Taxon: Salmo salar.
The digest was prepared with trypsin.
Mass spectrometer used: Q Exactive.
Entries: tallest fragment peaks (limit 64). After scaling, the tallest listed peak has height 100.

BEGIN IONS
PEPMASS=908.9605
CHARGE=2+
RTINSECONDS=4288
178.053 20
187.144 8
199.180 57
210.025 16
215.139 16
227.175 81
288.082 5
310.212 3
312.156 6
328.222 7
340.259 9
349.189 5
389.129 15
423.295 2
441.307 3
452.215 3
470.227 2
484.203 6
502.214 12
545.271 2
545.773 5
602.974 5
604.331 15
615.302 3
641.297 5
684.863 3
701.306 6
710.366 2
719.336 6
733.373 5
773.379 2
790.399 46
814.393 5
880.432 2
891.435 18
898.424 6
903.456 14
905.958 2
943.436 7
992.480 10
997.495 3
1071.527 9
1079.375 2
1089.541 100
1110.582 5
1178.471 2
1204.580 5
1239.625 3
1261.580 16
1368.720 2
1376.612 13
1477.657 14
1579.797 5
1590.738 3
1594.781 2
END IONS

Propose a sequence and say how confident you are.
ILLTDGDPTTGETNLEK
ID confidence: 99%
Could also be: none

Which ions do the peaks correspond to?
187.144 LT-CO internal, 199.180 a2, 215.139 LT internal, 227.175 b2, 288.082 DGD internal, 310.212 LLT-H2O internal, 328.222 LLT internal, 340.259 b3, 389.129 TDGD internal, 423.295 b4-H2O, 441.307 b4, 545.271 y10²⁺, 604.331 y5, 710.366 b7-H2O, 733.373 y6, 773.379 y7-NH3, 790.399 y7, 891.435 y8, 992.480 y9, 1071.527 y10-H2O, 1089.541 y10, 1204.580 y11, 1261.580 y12, 1376.612 y13, 1477.657 y14, 1590.738 y15

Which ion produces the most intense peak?
What appears at m/z 1089.541 is y10, namely the last 10 residues (PTTGETNLEK), charge 1+.